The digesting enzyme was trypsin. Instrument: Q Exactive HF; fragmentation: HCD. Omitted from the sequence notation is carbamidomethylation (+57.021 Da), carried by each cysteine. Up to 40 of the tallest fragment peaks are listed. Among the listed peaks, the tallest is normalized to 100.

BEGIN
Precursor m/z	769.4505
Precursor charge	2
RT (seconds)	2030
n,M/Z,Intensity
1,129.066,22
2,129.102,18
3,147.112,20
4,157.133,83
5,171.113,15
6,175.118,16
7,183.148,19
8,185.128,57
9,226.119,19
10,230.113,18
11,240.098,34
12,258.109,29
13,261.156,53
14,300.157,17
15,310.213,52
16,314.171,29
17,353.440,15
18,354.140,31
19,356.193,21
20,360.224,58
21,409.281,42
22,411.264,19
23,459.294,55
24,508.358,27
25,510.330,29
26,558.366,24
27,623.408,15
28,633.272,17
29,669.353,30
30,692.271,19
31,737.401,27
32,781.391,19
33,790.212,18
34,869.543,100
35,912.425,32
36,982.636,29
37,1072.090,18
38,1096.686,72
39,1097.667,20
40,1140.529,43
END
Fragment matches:
y1: 147.112
y2: 261.156
y3: 360.224
y4: 459.294
y5: 558.366
y8: 869.543
y9: 982.636
y10: 1096.686
b2: 185.128
b3: 314.171
b6: 669.353
y1-H2O: 129.102
a2: 157.133
internal EQ-CO: 230.113
internal EQ-H2O: 240.098
internal EQ: 258.109
internal PIV: 310.213
internal QNL: 356.193
internal PIVV: 409.281
internal TPIV: 411.264
Leading candidate: ALEQNLTPIVVVNK
Conf.: 99%
Close rivals: none
Mods: none
Calculated mass: 1536.8875 Da
Precursor error: -0.7 ppm
Explained intensity: 66%
Bond coverage: 10 of 13
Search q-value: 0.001
Neutral mass: 1536.886 Da
Order taken from the database: A1-L2, T7-I9